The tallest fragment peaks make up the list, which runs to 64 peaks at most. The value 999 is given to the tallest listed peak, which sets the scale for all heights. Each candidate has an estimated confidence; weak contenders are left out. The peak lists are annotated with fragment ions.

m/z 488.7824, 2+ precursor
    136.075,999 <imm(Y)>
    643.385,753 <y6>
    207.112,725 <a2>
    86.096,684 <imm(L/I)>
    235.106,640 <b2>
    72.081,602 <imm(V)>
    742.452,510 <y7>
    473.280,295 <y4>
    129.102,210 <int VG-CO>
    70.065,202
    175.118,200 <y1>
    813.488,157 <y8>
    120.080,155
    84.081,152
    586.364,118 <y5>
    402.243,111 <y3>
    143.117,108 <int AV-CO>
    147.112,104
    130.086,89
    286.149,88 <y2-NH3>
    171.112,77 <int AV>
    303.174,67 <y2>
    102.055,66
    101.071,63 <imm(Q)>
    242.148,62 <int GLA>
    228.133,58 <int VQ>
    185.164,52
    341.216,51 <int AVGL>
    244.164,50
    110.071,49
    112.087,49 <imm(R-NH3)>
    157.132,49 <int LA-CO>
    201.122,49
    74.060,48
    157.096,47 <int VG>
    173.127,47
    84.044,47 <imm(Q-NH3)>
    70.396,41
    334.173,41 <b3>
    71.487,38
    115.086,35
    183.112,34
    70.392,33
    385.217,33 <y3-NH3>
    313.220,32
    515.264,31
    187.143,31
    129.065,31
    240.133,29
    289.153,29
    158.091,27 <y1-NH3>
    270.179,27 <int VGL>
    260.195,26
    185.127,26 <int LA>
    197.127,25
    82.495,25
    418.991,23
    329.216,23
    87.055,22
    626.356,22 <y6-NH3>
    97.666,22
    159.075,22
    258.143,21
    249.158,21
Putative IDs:
1. YAVGLAVQR (firm, 99%)
Calculated mass: 975.5502 Da
Intensity explained: 81%
Bonds covered: 8 of 8
Peptide ends: one end was not made by the enzyme
Order not shown by the fragments: none

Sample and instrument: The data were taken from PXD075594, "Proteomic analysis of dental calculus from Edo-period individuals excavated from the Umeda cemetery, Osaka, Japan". Sample conditions: organism: Homo sapiens; material: dental calculus (archaeological). Peptides were generated by digestion with trypsin. Measured on Q Exactive Plus (HCD).